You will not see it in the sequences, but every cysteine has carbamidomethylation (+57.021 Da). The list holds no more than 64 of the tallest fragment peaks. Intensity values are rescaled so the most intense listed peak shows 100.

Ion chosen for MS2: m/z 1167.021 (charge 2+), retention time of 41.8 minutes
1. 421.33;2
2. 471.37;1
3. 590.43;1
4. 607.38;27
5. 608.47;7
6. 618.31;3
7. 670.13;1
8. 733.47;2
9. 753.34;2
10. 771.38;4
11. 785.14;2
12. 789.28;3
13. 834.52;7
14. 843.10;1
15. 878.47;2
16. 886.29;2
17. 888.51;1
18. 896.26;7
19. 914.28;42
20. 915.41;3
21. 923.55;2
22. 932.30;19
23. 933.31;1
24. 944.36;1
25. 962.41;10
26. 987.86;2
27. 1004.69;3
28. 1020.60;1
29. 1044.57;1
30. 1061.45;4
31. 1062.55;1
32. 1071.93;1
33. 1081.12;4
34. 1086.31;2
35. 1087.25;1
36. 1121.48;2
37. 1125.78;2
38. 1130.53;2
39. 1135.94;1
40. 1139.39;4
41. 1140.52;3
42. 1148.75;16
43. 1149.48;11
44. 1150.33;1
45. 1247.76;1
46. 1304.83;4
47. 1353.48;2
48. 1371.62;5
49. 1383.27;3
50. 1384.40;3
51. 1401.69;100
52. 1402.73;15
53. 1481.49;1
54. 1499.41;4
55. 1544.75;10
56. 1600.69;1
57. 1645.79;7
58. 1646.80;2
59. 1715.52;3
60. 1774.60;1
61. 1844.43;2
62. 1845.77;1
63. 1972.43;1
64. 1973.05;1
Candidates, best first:
1. ATWEAETE(me)PGADVQTDEQWR (0.90)
Modified residues: methylation on E8
Explained intensity: 66%
Neutral mass: 2332.027 Da
Stretches of unproven order: A1-T2, E4-E6, P9-D12, E17-R20
Marked peaks: y4 (618.31); y5 (733.47); y6 (834.52); y7 (962.41); y8 (1061.45); y12 (1401.69); y13 (1544.75); y14 (1645.79); y17^2 (987.86); y18^2 (1081.12); b7 (789.28); b8 (932.30); b13 (1371.62); b16 (1715.52); b7-H2O (771.38); b8-H2O (914.28); b11-H2O (1139.39); b8-H2O+i (915.41); b8+i (933.31); y8+i (1062.55); b11-H2O+i (1140.52); y12+i (1402.73); y14+i (1646.80)

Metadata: organism=Verticillium longisporum. The sample: strain: Vl43; material: culture supernatant (exoproteome); medium: simulated xylem medium; time: 4 days in test medium after 4 days pre-culture. For digestion, trypsin was used. The measurements used LTQ Orbitrap Velos as the mass spectrometer and CID for fragmentation. MS2 resolution: low (0.5 m/z tolerance).